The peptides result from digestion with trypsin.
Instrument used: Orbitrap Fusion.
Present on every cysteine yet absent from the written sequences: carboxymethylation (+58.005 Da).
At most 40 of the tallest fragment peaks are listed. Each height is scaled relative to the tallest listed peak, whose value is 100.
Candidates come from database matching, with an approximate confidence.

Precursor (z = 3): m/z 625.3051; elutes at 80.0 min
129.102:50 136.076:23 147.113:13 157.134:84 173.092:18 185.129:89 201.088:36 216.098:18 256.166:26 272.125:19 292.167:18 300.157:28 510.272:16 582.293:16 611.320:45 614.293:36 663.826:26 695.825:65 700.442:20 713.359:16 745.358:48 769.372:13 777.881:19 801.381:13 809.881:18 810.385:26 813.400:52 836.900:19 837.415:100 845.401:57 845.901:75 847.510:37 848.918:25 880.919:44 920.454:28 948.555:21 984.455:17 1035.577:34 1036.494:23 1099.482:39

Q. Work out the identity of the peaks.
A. 136.076 immonium Y | 157.134 a2+ | 173.092 int AE-CO | 185.129 b2+ | 201.088 int AE | 256.166 b3+ | 272.125 int AAE | 292.167 int YK | 300.157 int AEV | 510.272 y4+ | 582.293 y10-CH4SO++ | 611.320 y5+ | 614.293 y10++ | 663.826 y11-CH4SO++ | 695.825 y11++ | 713.359 y12-CH4SO++ | 745.358 y12++ | 777.881 y13-CH4SO++ | 809.881 y13++ | 810.385 y13++ M+1 | 813.400 y14-CH4SO++ | 837.415 y7+ | 845.401 y14++ | 845.901 y14++ M+1 | 848.918 y15-CH4SO++ | 880.919 y15++ | 920.454 y8-CH4SO+ | 984.455 y8+ | 1099.482 y9+

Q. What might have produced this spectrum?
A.
1. LAAEVYKDM[Oxidation]PETSFTR, 99%

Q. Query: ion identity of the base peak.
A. The peak at m/z 837.415 is the ion y7+, which here means the last 7 residues (PETSFTR), charge 1+.

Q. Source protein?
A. Afadin (AFDN, P55196), residues 198 to 213.

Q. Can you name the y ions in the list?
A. y4, y5, y7, y8, y9, y10, y11, y12, y13, y14 and y15.